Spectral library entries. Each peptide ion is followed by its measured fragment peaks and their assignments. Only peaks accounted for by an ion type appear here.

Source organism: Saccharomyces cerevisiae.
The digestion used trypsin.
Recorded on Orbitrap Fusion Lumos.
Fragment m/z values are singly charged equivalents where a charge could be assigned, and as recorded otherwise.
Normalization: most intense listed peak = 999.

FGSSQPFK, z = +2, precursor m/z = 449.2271
205.097	181	b2
217.134	125	internal-PF-CO
245.129	97	internal-PF
292.129	45	b3
294.182	145	y2
373.224	58	y3-H2O
391.235	860	y3
502.267	88	y4-NH3
606.324	91	y5
693.357	388	y6
732.369	161	y7-H2O
750.379	999	y7
Assignment confidence: near certain

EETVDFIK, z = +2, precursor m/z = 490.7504
183.113	22	internal-TV-H2O
201.124	89	internal-TV
215.103	18	internal-VD
231.098	227	a2
233.165	47	internal-FI-CO
235.108	60	internal-DF-CO
241.082	217	b2-H2O
242.187	22	y2-H2O
259.093	69	b2
260.197	241	y2
261.160	25	internal-FI
263.103	160	internal-DF
316.151	169	internal-TVD
342.130	186	b3-H2O
362.172	91	internal-VDF
407.266	265	y3
441.199	45	b4-H2O
463.220	116	internal-TVDF
504.283	25	y4-H2O
505.267	34	y4-NH3
522.293	999	y4
556.226	71	b5-H2O
621.362	409	y5
704.393	24	y6-H2O
722.409	696	y6
833.442	44	y7-H2O
851.451	50	y7
Assignment confidence: near certain